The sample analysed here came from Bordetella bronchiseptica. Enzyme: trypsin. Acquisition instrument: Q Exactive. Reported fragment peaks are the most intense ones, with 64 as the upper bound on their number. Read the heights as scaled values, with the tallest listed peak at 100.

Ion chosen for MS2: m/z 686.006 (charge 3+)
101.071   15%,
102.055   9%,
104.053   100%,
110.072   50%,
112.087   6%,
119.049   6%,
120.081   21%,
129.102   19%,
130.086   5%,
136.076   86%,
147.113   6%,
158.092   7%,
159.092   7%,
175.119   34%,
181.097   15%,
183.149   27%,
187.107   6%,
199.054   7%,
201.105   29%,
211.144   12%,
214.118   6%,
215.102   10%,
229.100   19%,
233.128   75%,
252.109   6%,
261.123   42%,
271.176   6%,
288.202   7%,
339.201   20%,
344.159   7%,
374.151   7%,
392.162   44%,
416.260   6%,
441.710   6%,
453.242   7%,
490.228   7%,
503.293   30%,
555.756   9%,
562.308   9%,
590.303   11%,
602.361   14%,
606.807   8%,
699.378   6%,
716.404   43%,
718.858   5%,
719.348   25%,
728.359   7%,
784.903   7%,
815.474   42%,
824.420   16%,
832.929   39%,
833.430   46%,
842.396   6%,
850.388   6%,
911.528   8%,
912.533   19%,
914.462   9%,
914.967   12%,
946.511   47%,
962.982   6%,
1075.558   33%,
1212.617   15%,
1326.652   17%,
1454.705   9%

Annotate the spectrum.
y(1) (175.12) | y(2) (288.20) | y(3) (416.26) | y(4) (503.29) | y(5) (602.36) | y(6) (716.40) | y(7) (815.47) | y(8) (946.51) | y(9) (1075.56) | y(10) (1212.62) | y(10)^2+ (606.81) | y(11) (1326.65) | y(12) (1454.71) | y(14)^2+ (832.93) | y(15)^2+ (914.46) | y(16)^2+ (962.98) | b(2) (229.10) | b(3) (392.16) | b(9)^2+ (555.76) | y(1)-17 (158.09) | y(2)-17 (271.18) | y(6)-17 (699.38) | y(12)-18^2+ (718.86) | y(12)-17^2+ (719.35) | y(14)-17^2+ (824.42) | b(3)-18 (374.15) | a(2) (201.11) | int PI-28 (183.15) | int VS (187.11) | int PI (211.14) | int VN (214.12) | int PY-28 (233.13) | int NH (252.11) | int PY (261.12) | int PIQ (339.20) | int PIQN (453.24) | int PIQNH (590.30) | imm Q (101.07) | imm E (102.06) | imm M (104.05) | imm H (110.07) | imm R-17 (112.09) | imm Y (136.08) | y(14)^2+ 13C (833.43) | y(15)^2+ 13C (914.97)

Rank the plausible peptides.
MPYPIQNHEMVNVSQLR 0.99

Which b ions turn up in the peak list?
b2, b3 and b9.

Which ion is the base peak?
m/z 104.053: imm M, the immonium ion of methionine.